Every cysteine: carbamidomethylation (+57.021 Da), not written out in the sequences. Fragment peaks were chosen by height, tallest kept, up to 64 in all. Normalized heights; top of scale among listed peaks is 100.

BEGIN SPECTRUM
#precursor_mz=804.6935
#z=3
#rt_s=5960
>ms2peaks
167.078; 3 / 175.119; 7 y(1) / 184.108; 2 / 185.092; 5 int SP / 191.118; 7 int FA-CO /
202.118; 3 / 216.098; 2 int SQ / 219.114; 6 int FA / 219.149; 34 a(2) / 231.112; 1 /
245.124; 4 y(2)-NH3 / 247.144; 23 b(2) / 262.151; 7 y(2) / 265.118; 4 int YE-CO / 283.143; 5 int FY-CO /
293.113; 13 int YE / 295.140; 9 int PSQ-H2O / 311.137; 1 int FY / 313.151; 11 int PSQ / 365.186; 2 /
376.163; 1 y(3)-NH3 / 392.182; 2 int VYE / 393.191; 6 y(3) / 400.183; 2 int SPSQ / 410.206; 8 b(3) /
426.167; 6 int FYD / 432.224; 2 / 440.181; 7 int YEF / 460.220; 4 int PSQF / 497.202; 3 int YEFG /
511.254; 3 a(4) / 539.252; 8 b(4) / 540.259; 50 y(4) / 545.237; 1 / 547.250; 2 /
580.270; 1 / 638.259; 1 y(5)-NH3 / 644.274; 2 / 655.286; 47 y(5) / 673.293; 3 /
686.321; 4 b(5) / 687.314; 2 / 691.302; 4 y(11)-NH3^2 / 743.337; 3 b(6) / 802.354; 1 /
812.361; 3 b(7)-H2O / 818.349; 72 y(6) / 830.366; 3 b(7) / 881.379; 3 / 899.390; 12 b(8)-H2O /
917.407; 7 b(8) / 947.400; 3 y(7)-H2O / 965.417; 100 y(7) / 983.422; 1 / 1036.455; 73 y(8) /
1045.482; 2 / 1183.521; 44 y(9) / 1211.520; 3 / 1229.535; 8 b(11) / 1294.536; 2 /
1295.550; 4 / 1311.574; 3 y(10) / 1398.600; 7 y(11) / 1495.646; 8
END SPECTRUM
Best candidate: FVYEFGSSPSQFAFYDFMSR
Certainty: 0.99
Alternatives: none
Chemical formula: C115H150N24O32S; Monoisotopic mass: 2411.0569 Da; Explained intensity: 93%; Bond coverage: 18 of 19; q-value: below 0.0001; Neutral mass: 2411.059 Da; Residues whose order the peaks leave open: F1-V2

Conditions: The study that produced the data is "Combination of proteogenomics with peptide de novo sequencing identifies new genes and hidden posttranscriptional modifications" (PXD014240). The biological material was derived from Sordaria macrospora. Experimental condition: strain: R19027 (wild type); genotype: wild type; genome: PRJNA391581; material: mycelium; time: 7 days; medium: BMM liquid medium; method: trypsin digestion, pH 8. Cleaved with trypsin.